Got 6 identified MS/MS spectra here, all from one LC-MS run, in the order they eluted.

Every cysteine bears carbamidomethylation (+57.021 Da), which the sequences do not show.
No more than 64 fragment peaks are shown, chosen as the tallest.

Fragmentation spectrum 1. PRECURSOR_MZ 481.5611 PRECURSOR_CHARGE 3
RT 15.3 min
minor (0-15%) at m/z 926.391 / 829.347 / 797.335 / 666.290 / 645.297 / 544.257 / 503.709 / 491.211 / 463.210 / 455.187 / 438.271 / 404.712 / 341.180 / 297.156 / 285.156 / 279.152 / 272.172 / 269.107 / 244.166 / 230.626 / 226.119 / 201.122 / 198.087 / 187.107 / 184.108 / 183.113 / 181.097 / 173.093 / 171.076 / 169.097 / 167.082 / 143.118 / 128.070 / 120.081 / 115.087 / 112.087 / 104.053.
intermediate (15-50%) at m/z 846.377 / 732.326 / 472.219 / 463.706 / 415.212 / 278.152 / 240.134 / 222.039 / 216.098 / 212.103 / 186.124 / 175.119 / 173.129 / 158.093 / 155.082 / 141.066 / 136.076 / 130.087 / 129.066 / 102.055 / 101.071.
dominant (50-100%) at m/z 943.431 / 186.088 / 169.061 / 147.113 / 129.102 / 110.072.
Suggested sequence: ANVTNPNSTEHMK
Match probability: 99%
Share of listed intensity explained: 63% | Protein match: Importin subunit beta-1 (KPNB1, Q14974) | Protein's organism: Homo sapiens
Annotation: 129.102 -> y1-H2O, 186.088 -> b2, 110.072 -> immonium H, 147.113 -> y1, 943.431 -> y8, 169.061 -> b2-NH3, 472.219 -> y8(2+), 130.087 -> y1-NH3, 212.103 -> int(NP), 846.377 -> y7, 463.706 -> y8-NH3(2+), 415.212 -> y3, 216.098 -> int(TN), 158.093 -> a2, 102.055 -> immonium E, 278.152 -> y2, 173.129 -> int(VT-CO), 645.297 -> y5, 184.108 -> int(NP-CO), 183.113 -> int(VT-H2O), 544.257 -> y4, 198.087 -> int(TN-H2O), 269.107 -> int(HM), 829.347 -> y7-NH3, 201.122 -> int(VT), 463.210 -> y8-H2O(2+), 455.187 -> int(STEH), 285.156 -> b3, 104.053 -> immonium M

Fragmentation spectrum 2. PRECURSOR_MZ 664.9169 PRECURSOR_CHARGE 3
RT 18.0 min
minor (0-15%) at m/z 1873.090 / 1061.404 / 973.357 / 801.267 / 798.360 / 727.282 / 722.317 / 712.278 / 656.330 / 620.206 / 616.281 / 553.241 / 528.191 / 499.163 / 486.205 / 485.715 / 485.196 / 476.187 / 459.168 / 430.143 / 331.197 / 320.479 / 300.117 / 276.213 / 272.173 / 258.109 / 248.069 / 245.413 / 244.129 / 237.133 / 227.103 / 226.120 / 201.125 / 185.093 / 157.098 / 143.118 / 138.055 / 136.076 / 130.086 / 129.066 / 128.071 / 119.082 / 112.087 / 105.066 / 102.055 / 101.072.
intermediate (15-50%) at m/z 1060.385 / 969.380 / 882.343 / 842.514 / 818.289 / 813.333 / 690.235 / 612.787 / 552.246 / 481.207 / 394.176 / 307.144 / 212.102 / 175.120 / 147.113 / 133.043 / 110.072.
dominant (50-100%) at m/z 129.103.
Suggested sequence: (+42.01)-NCSCAAAGVSCTCASSCK
Match probability: 99%
Share of listed intensity explained: 45% | Protein match: Metallothionein-1G (MT1G, P13640) | Protein's organism: Homo sapiens
Annotation: 129.103 -> y1-H2O, 147.113 -> y1, 552.246 -> y5, 481.207 -> y4, 813.333 -> y7, 133.043 -> immonium C(cam), 1060.385 -> y9, 394.176 -> y3, 307.144 -> y2, 712.278 -> y6, 130.086 -> y1-NH3, 129.066 -> a1, 973.357 -> y8, 226.120 -> int(GVS-H2O), 244.129 -> int(GVS)

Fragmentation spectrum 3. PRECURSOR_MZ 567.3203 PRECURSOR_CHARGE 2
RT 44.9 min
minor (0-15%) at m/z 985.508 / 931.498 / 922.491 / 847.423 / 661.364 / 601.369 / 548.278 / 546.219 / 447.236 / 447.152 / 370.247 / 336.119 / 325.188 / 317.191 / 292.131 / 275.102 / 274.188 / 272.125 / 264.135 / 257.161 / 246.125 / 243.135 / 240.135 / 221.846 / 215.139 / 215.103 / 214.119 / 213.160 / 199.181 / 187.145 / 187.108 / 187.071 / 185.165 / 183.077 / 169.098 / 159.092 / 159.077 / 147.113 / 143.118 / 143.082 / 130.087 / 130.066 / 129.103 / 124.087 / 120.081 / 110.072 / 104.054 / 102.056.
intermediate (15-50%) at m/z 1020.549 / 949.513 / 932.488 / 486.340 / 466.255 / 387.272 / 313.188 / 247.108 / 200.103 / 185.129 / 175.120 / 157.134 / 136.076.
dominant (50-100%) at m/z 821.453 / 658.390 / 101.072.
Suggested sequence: IAQYGDVLVR
Match probability: 99%
Share of listed intensity explained: 75%
Annotation: 821.453 -> y7, 658.390 -> y6, 101.072 -> immonium Q, 486.340 -> y4, 466.255 -> y8-H2O(2+), 1020.549 -> y9, 157.134 -> a2, 175.120 -> y1, 949.513 -> y8, 185.129 -> b2, 136.076 -> immonium Y, 932.488 -> y8-NH3, 200.103 -> int(AQ), 313.188 -> b3, 387.272 -> y3, 274.188 -> y2, 601.369 -> y5, 264.135 -> int(QY-CO), 185.165 -> int(VL-CO), 213.160 -> int(VL), 272.125 -> int(GDV), 931.498 -> y8-H2O, 187.108 -> int(DV-CO), 215.103 -> int(DV), 257.161 -> y2-NH3, 336.119 -> int(YGD), 292.131 -> int(QY), 370.247 -> y3-NH3

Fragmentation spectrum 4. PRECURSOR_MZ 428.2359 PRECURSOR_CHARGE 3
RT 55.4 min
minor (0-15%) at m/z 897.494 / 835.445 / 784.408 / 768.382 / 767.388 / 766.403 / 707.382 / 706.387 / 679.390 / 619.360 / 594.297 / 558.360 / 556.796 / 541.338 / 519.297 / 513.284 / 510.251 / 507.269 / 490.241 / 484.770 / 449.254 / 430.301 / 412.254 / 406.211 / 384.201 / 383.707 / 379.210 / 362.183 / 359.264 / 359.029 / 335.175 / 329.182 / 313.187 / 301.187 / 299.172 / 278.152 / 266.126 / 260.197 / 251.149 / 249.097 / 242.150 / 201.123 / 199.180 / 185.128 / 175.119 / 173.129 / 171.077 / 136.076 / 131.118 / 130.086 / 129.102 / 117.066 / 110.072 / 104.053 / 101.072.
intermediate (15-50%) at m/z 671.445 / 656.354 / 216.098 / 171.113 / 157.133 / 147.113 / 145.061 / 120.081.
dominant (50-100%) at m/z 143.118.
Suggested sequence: GISGAIQHLAGMK
Match probability: 99%
Share of listed intensity explained: 74% | Protein match: Electron transfer flavoprotein subunit alpha, mitochondrial (ETFA, P13804) | Protein's organism: Homo sapiens
Annotation: 143.118 -> a2, 157.133 -> int(AI-CO), 216.098 -> int(SGA), 147.113 -> y1, 656.354 -> y6, 145.061 -> int(SG), 171.113 -> b2, 129.102 -> y1-H2O, 406.211 -> y4, 130.086 -> y1-NH3, 185.128 -> int(AI), 519.297 -> y5, 784.408 -> y7, 242.150 -> int(IQ), 767.388 -> y7-NH3, 110.072 -> immonium H, 313.187 -> int(AIQ), 335.175 -> y3, 379.210 -> int(IQH), 556.796 -> y11(2+), 101.072 -> immonium Q, 897.494 -> y8, 104.053 -> immonium M, 384.201 -> y7-NH3(2+), 201.123 -> int(IS), 251.149 -> int(HL), 329.182 -> int(ISGA), 513.284 -> y10(2+), 117.066 -> int(SG-CO), 449.254 -> y8(2+), 484.770 -> y9(2+), 278.152 -> y2, 173.129 -> int(IS-CO), 266.126 -> int(QH)

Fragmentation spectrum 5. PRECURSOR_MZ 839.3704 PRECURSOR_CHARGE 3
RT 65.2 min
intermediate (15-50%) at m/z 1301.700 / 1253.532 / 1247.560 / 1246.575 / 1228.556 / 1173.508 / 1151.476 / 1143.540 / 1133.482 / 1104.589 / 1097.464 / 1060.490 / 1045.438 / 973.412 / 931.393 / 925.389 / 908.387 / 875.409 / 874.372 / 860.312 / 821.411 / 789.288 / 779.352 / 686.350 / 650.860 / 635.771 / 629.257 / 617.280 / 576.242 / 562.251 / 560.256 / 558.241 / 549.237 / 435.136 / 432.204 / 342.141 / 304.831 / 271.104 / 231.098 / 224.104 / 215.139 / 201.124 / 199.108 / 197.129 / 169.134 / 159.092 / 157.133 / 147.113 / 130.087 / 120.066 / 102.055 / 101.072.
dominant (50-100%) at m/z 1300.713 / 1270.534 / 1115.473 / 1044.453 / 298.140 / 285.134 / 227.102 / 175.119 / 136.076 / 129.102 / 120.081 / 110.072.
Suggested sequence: FHFQGPCGTTLPEALACHENET
Match probability: 99%
Share of listed intensity explained: 53% | Protein match: NAD-dependent protein deacylase sirtuin-5, mitochondrial (SIRT5, Q9NXA8) | Protein's organism: Homo sapiens
Annotation: 1270.534 -> y11, 120.081 -> immonium F, 110.072 -> immonium H, 227.102 -> int(PE), 285.134 -> b2, 298.140 -> int(PEA), 1115.473 -> b10-H2O, 1044.453 -> y9, 1246.575 -> b11, 1133.482 -> b10, 635.771 -> y11(2+), 199.108 -> int(PE-CO), 558.241 -> b10-H2O(2+), 215.139 -> int(TL), 560.256 -> b4, 1228.556 -> b11-H2O, 617.280 -> b5, 102.055 -> y1-H2O, 860.312 -> y7, 432.204 -> b3, 120.066 -> y1, 629.257 -> y5, 101.072 -> immonium Q, 231.098 -> y2-H2O, 973.412 -> y8, 789.288 -> y6, 874.372 -> b7, 1253.532 -> y11-NH3, 931.393 -> b8, 197.129 -> int(TL-H2O)

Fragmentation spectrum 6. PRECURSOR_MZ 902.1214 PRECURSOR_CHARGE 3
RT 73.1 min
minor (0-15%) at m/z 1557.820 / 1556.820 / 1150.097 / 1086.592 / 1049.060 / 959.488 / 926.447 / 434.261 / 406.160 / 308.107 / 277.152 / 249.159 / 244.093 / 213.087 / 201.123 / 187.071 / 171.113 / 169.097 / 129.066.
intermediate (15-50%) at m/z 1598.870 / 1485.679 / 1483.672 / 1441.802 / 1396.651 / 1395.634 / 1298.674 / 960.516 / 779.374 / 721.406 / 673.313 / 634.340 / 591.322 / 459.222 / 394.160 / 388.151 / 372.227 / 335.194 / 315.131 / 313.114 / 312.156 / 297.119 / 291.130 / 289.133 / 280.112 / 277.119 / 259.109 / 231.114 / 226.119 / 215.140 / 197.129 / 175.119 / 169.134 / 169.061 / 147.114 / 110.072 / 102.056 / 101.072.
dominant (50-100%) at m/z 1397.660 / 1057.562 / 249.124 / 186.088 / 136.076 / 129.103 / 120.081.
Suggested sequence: EFEGQPVDFVDPNKQNLIAEVSTK
Match probability: 90%
Share of listed intensity explained: 45% | Protein match: Carbamoyl-phosphate synthase [ammonia], mitochondrial (CPS1, P31327) | Protein's organism: Homo sapiens
Annotation: 1057.562 -> y19(2+), 249.124 -> a2, 120.081 -> immonium F, 129.103 -> y1-H2O, 259.109 -> b2-H2O, 1441.802 -> y13, 102.056 -> a1, 315.131 -> int(EGQ), 335.194 -> y3, 277.119 -> b2, 721.406 -> y13(2+), 101.072 -> immonium Q, 147.114 -> y1, 634.340 -> y6, 388.151 -> b3-H2O, 312.156 -> int(PVD), 297.119 -> int(EGQ-H2O), 459.222 -> int(PVDF), 959.488 -> y17(2+), 434.261 -> y4, 406.160 -> b3, 1557.820 -> y14 iso1, 1150.097 -> y21(2+), 1049.060 -> y19-NH3(2+), 1556.820 -> y14

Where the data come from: Biological source: Homo sapiens. Recorded for this sample: material: liver tissue; method: LC-MS/MS, Q Exactive HF. Fragmentation | HCD.